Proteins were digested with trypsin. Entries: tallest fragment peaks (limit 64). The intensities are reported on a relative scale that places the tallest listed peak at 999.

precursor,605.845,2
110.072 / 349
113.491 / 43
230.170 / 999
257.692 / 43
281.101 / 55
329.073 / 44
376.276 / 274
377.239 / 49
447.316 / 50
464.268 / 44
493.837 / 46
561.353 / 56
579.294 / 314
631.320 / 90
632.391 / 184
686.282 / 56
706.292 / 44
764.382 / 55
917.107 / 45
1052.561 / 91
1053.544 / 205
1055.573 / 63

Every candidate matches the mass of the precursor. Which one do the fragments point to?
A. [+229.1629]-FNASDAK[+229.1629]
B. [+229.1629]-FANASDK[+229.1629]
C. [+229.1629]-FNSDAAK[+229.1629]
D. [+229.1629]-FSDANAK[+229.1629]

Option D.

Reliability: confident
Labelled peaks: whole tag = 230.170, y1 = 376.276, b1 = 377.239, y2 = 447.316, b2 = 464.268, y3 = 561.353, b3 = 579.294, y4 = 632.391, b5 = 764.382